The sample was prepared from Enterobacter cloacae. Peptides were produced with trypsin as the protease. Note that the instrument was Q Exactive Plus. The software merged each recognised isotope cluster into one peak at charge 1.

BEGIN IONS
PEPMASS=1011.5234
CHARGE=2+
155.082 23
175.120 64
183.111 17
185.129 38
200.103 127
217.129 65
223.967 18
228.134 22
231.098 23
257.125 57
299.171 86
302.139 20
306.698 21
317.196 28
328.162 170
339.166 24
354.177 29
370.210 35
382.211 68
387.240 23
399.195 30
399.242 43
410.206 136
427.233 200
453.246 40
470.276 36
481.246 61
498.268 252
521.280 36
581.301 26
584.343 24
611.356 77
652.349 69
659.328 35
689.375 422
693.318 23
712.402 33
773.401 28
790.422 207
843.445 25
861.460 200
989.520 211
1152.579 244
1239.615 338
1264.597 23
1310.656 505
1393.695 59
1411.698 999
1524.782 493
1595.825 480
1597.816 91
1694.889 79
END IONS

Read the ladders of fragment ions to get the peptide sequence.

Charge 2+ and m/z 1011.5234 put the neutral mass of the precursor at 2021.032 Da.

y series (read from the C-terminus; start 19.018, water plus a proton):
y1 175.120: +156.102 = R
y3 317.196: +142.076 = perhaps A + A
y5 521.280: +204.084 = tentatively F + G, order unknown
y7 689.375: +168.095 = tentatively A + P, order unknown
y8 790.422: +101.047 = T
y9 861.460: +71.038 = A
y10 989.520: +128.060 = Q
y11 1152.579: +163.059 = Y
y12 1239.615: +87.036 = S
y13 1310.656: +71.041 = A
y14 1411.698: +101.042 = T
y15 1524.782: +113.084 = L/I
y16 1595.825: +71.043 = A
y17 1694.889: +99.064 = V
From the end of the y ladder to the whole peptide (MH+): 327.15 = a gap, not read here

b series, read from the N-terminus, starting from a proton (1.007):
b(n) 200.103: +199.096 = tentatively A + Q, order unknown
b(n) 328.162: +128.059 = Q
b(n) 427.233: +99.071 = V
b(n) 498.268: +71.035 = A
b(n) 611.356: +113.088 = L/I
b(n) 712.402: +101.046 = T

So far the sequence reads [199.096]QVALTASYQAT[168.095][204.084][142.076]R, with masses in place of the unread parts. L stands for leucine or isoleucine, which have the same mass.

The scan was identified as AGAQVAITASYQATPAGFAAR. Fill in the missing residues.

AGA accounts for the 199.096 gap (calc. 199.096).
PA accounts for the 168.095 gap (calc. 168.090).
GF accounts for the 204.084 gap (calc. 204.090).
AA accounts for the 142.076 gap (calc. 142.074).
The whole peptide comes to 2021.033 Da, against 2021.032 measured.

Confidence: 0.99
What each peak is: 1411.698 = y14, 1310.656 = y13, 1524.782 = y15, 1595.825 = y16, 689.375 = y7, 1239.615 = y12, 498.268 = b6, 1152.579 = y11, 989.520 = y10, 790.422 = y8, 427.233 = b5, 861.460 = y9, 328.162 = b4, 410.206 = b5-NH3, 200.103 = b3, 299.171 = int AQV, 1694.889 = y17, 611.356 = b7, 175.120 = y1, 481.246 = b6-NH3, 1393.695 = y14-H2O, 257.125 = int GAQ, 185.129 = int AI, 521.280 = y5, 470.276 = a6, 370.210 = int AQVA, 712.402 = b8, 773.401 = y8-NH3, 317.196 = y3, 843.445 = y9-H2O, 228.134 = int QV